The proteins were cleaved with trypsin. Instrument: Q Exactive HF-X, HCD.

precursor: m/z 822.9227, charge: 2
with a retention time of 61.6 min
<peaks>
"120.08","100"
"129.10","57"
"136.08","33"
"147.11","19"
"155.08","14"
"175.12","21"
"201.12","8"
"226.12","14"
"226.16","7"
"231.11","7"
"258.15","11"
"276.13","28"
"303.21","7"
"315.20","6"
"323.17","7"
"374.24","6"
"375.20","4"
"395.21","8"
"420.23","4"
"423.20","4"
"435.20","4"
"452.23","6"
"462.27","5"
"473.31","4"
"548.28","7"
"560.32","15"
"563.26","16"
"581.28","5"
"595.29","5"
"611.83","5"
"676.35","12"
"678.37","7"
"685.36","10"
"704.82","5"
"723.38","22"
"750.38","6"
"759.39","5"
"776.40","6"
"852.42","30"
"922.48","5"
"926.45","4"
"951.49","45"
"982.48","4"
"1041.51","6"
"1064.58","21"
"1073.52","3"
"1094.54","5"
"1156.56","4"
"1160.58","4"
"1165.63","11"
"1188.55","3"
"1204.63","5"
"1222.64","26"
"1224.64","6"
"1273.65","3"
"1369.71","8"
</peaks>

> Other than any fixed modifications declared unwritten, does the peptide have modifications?
No, none.

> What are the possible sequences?
AGFFGTIVEYGAERK 0.99

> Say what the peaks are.
y1 at 147.11 | y2 at 303.21 | y5 at 560.32 | y6 at 723.38 | y7 at 852.42 | y8 at 951.49 | y9 at 1064.58 | y10 at 1165.63 | y11 at 1222.64 | y11^2 at 611.83 | y12 at 1369.71 | y12^2 at 685.36 | b3 at 276.13 | b4 at 423.20 | y1-H2O at 129.10 | y11-H2O at 1204.63 | y13-NH3^2 at 750.38 | b6-H2O at 563.26 | b7-H2O at 676.35 | a4 at 395.21 | imm F at 120.08 | imm Y at 136.08

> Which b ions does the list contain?
b3 and b4.